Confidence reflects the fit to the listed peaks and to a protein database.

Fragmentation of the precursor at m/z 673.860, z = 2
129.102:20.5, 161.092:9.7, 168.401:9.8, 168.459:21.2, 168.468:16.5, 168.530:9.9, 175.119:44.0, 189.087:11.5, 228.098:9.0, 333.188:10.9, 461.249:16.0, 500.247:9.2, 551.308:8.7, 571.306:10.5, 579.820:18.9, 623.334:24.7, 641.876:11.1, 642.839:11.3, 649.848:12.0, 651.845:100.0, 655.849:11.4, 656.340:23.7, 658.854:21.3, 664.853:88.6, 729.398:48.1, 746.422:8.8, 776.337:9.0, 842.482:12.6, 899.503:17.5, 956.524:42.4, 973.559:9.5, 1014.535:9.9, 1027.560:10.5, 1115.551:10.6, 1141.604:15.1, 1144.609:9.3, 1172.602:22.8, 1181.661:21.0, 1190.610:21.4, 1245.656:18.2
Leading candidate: TSGGAGGLGSLRASR (prob. 0.99)
Mods: none | Chemical formula: C53H95N21O20 | Monoisotopic mass: 1345.7062 Da | Matched intensity: 56% | Cleavages seen: 7 of 14 | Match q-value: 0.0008 | Organism: Homo sapiens | Observed mass: 1345.705 Da
Peak identities: 175.12 y1, 333.19 y3, 746.42 y7, 973.56 y10, 551.31 y12 2+, 579.82 y13 2+, 1245.66 y14, 623.33 y14 2+, 189.09 b2, 1014.54 b12, 1172.60 b14, 729.40 y7-NH3, 842.48 y8-NH3, 899.50 y9-NH3, 956.52 y10-NH3, 1027.56 y11-NH3, 1141.60 y13-NH3, 571.31 y13-NH3 2+, 228.10 b3-H2O, 161.09 a2, 1144.61 a14, 664.85 parent-H2O 2+

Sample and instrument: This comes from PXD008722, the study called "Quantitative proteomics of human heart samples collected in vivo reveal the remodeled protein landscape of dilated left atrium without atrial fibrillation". Sample from Homo sapiens. Sample conditions: material: right atrium biopsy; clinical group: mitral valve regurgitation; fraction: 2. The protein sample was treated with trypsin for digestion. The peptide ions were fragmented by HCD; the mass spectrometer was Q Exactive.